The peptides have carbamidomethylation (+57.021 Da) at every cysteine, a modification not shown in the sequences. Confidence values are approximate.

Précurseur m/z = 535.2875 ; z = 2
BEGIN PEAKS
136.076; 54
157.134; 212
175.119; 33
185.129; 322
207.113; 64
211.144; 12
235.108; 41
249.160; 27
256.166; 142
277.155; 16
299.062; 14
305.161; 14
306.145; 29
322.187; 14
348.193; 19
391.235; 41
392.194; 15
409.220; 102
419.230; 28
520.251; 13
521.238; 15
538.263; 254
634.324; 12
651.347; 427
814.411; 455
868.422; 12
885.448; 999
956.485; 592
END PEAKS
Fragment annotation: {"885.45": "y7+", "956.49": "y8+", "814.41": "y6+", "651.35": "y5+", "185.13": "b2+", "538.26": "y4+", "157.13": "a2+", "256.17": "b3+", "409.22": "y3+", "207.11": "int AY-CO", "136.08": "imm Y", "391.24": "a4+", "235.11": "int AY", "175.12": "y1+", "306.15": "int AAY", "419.23": "b4+", "249.16": "int YI-CO", "348.19": "int AYI", "277.16": "int YI", "521.24": "y4-NH3+", "392.19": "y3-NH3+", "322.19": "y2+", "305.16": "y2-NH3+", "520.25": "y4-H2O+", "868.42": "y7-NH3+", "634.32": "y5-NH3+"}
Candidate: IAAYIESFR [very high]
Intensity explained: 99%
Precursor neutral mass: 1068.560 Da
Residues the ladder does not order: none

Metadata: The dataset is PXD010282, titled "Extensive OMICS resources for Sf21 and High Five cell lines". The study covers Spodoptera frugiperda and Trichoplusia ni. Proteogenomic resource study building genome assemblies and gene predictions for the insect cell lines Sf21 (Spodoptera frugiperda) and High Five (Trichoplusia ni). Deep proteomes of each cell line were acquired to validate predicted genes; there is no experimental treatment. Experimental condition: strain: High Five; material: cells; extract: tryptic peptides, high pH reversed-phase prefractionated; method: MaxQuant Andromeda peak list, HCD FTMS. The digesting enzyme was trypsin. Note that fragments of known charge are reported as if singly charged.